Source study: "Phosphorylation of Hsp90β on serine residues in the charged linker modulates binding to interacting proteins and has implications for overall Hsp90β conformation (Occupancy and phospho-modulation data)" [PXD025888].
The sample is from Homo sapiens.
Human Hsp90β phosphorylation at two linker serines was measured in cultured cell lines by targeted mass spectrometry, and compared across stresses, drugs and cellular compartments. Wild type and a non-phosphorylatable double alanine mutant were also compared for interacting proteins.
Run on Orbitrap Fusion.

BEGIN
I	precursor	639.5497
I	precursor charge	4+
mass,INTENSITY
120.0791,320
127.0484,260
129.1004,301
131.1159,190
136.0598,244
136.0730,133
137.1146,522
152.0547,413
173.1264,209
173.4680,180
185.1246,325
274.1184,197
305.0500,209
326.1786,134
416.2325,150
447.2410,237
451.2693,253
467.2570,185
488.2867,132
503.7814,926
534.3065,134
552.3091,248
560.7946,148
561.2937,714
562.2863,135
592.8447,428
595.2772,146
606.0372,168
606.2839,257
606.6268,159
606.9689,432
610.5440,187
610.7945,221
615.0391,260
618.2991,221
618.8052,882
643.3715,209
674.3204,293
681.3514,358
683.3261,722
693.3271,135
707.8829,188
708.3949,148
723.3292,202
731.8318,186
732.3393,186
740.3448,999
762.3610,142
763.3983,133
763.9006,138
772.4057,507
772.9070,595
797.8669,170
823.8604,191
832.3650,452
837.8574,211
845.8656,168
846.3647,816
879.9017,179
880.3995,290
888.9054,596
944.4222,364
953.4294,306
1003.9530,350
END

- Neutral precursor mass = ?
  The expression (m/z − 1.00728) × 4 evaluates to 2554.170 Da.

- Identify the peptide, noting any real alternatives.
  K[Label:13C(6)15N(2)]NSITEIS[Phospho]DNEDDLLEYHR[Label:13C(6)15N(4)]R[Label:13C(6)15N(4)]
Conf.: near certain

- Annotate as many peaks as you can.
  185.1246 → y1
488.2867 → y3
326.1786 → y4++
447.2410 → y6++
503.7814 → y7++
561.2937 → y8++
618.8052 → y9++
683.3261 → y10++
740.3448 → y11++
797.8669 → y12++
451.2693 → b4
552.3091 → b5
681.3514 → b6
674.3204 → y10-H2O++
731.8318 → y11-NH3++
832.3650 → y13-H3PO4++
888.9054 → y14-H3PO4++
953.4294 → y15-H3PO4++
1003.9530 → y16-H3PO4++
534.3065 → b5-H2O
615.0391 → parent-H3PO4++++
136.0730 → immonium Y
732.3393 → y11-NH3++ iso1

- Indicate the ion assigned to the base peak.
  m/z 740.3448, ion y11++, the last 11 residues (NEDDLLEYHRR), charge 2+.